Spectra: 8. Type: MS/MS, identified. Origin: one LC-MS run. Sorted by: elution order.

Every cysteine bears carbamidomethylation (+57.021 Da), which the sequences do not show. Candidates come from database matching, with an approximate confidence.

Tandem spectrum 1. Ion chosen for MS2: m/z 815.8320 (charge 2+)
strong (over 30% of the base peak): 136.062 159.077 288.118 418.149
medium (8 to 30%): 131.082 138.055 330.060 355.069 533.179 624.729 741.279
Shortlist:
  SAELLDNM[+15.9949]AHDY[+79.9663]R [very likely, 90%]
Modifications: oxidation on M8 and phosphorylation on Y12 | Intensity explained: 61% | Bond coverage: 5 of 12
What each peak is:
mz,ion
418.15,y2
533.18,y3
741.28,y5
159.08,b2
288.12,b3
131.08,a2

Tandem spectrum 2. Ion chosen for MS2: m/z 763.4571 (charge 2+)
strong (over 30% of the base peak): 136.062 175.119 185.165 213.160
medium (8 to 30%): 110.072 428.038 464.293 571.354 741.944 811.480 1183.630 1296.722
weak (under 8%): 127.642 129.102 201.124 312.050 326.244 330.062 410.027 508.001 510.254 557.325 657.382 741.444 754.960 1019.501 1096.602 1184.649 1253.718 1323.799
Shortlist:
  VILSGEVTRPVTVR [very likely, 90%]
Modifications: none | Intensity explained: 54% | Bond coverage: 6 of 13
What each peak is:
mz,ion
175.12,y1
571.35,y5
464.29,y8^2+
557.33,y10^2+
657.38,y12^2+
213.16,b2
326.24,b3
811.48,y7-NH3
1096.60,y10-NH3
1183.63,y11-NH3
1296.72,y12-NH3
185.17,a2
201.12,int. LS

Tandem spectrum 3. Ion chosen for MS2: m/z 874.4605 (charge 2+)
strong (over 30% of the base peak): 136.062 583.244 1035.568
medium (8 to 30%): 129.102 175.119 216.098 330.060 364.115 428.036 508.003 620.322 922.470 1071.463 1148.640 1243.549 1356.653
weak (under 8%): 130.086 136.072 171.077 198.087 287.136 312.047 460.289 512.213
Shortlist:
  QASQNAILNANYIATR [very likely, 90%]
Modifications: none | Intensity explained: 39% | Bond coverage: 6 of 15
What each peak is:
mz,ion
175.12,y1
460.29,y4
922.47,y8
1035.57,y9
1148.64,y10
287.14,b3
512.21,b5-NH3
583.24,b6-NH3

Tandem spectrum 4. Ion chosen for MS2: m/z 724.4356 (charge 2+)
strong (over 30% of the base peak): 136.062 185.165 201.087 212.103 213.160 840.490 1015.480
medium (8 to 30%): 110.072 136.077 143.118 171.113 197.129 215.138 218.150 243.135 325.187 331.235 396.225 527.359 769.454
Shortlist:
  VLAPNLAAGNPVIAK [very likely, 90%]
Modifications: none | Intensity explained: 38% | Bond coverage: 6 of 14
What each peak is:
mz,ion
218.15,y2
331.24,y3
527.36,y5
769.45,y8
840.49,y9
213.16,b2
185.17,a2
325.19,int. PNL
396.23,int. LAPN

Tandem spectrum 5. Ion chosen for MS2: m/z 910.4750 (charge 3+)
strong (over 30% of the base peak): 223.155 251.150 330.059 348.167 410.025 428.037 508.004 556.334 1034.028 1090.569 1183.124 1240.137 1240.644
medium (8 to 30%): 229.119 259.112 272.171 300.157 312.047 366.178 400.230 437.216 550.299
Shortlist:
  HLDALLSSEHQVVGVFTQPDRPAGR [very likely, 90%]
Modifications: none | Intensity explained: 63% | Bond coverage: 7 of 24
What each peak is:
mz,ion
400.23,y4
556.33,y5
1034.03,y19^2+
1090.57,y20^2+
1240.14,y23^2+
251.15,b2
366.18,b3
437.22,b4
550.30,b5
348.17,b3-H2O
1240.64,b23-H2O^2+
223.16,a2
229.12,int. LD
300.16,int. LDA

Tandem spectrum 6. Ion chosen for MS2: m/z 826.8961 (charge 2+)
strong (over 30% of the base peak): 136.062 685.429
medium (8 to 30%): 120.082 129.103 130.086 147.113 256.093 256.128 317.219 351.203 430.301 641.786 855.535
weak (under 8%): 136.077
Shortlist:
  DGTM[+15.9949]DDFGIPASIVAK [very likely, 90%]
Modifications: oxidation on M4 | Intensity explained: 71% | Bond coverage: 5 of 15
What each peak is:
mz,ion
147.11,y1
317.22,y3
430.30,y4
685.43,y7
855.54,y9
129.10,y1-H2O
130.09,y1-NH3
256.09,b3-H2O
256.13,int. PAS
120.08,imm. F

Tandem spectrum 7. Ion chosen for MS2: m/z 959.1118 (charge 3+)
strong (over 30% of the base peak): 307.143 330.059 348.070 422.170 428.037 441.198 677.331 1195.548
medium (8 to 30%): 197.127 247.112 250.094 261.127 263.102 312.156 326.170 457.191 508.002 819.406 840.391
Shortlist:
  FDETGASQIM[+15.9949]VEPVEDVTAYGVVDCK [very likely, 90%]
Modifications: oxidation on M10 | Intensity explained: 42% | Bond coverage: 6 of 25
What each peak is:
mz,ion
307.14,y2
422.17,y3
261.13,y4^2+
677.33,y6
840.39,y7
263.10,b2
326.17,int. VEP
441.20,int. PVED

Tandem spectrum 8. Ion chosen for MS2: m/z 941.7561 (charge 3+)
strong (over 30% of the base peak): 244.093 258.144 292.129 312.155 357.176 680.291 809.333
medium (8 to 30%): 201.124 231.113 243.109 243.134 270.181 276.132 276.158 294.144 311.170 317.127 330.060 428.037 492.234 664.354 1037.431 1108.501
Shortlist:
  GVCTLEDLAEQGVDDLADIEGMTDEK [very likely, 90%]
Modifications: only the fixed ones | Intensity explained: 36% | Bond coverage: 7 of 25
What each peak is:
mz,ion
276.16,y2
492.23,y4
680.29,y6
809.33,y7
1037.43,y9
1108.50,y10
317.13,b3
258.14,y2-H2O

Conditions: Sample organism: Klebsiella pneumoniae. Recorded for this sample: extract: phosphopeptide enrichment. Proteolytic enzyme: trypsin. Spectra were acquired on TripleTOF 5600.